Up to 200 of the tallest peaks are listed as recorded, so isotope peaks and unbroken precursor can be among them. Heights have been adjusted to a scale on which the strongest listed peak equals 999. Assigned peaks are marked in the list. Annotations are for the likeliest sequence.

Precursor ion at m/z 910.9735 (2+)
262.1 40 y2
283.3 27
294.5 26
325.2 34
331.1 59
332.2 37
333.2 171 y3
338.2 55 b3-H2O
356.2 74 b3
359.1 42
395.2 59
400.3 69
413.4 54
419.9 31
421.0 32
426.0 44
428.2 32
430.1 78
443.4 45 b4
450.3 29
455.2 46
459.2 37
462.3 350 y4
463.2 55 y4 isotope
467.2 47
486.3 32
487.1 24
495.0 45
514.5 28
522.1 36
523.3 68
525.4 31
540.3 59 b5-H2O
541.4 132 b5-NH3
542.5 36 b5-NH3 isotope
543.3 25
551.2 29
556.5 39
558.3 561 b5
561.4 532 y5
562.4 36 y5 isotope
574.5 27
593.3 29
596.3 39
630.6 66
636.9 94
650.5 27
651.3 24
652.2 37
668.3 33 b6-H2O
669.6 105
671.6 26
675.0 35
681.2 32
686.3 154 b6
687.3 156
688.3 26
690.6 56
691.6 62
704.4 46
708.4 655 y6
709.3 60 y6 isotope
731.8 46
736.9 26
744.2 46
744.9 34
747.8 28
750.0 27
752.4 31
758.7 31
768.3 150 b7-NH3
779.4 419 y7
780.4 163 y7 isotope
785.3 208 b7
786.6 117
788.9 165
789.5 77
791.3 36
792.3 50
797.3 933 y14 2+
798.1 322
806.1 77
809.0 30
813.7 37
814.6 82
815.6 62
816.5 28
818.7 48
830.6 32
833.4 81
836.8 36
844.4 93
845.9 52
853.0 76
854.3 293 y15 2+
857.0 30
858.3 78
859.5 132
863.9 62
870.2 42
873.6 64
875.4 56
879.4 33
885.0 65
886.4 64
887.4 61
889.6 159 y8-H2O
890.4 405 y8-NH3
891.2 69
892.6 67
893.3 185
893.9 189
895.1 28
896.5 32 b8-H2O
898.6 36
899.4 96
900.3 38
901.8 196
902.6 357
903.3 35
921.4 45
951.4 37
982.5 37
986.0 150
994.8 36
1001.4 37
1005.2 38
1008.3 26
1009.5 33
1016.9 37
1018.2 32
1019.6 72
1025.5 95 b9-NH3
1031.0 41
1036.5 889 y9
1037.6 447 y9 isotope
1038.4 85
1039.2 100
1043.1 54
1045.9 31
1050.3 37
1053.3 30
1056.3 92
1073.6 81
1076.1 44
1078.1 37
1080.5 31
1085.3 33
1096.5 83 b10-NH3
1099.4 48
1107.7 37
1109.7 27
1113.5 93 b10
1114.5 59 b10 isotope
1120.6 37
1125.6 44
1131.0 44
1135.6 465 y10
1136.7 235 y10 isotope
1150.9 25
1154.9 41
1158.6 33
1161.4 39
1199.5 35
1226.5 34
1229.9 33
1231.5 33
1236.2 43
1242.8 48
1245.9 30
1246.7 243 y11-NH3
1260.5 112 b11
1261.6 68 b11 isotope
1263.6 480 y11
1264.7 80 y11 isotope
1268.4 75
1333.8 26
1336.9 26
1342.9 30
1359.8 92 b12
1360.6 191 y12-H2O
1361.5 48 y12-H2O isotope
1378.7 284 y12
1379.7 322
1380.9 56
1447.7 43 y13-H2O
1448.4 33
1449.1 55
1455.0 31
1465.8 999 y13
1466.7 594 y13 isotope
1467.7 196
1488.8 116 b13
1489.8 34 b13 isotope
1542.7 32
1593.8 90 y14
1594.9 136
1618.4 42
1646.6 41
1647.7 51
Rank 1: NLKSDQVEQAFVEASR, almost certain
Mass error: +14.3 ppm
Neutral mass: 1819.932 Da
Residues whose order the peaks leave open: E8-Q9, S15-R16

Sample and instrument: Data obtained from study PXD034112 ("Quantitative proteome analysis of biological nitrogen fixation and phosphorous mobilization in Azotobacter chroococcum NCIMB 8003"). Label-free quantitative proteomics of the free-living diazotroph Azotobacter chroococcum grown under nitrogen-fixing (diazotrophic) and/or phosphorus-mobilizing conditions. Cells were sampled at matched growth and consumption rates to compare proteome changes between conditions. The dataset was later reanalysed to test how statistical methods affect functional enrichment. Conditions of this sample: organism: Azotobacter chroococcum; strain: NCIMB 8003; material: cells. Digestion protease: trypsin. Spectra were acquired by CID fragmentation; the instrument was Orbitrap Fusion. MS2 resolution: low (0.5 m/z tolerance).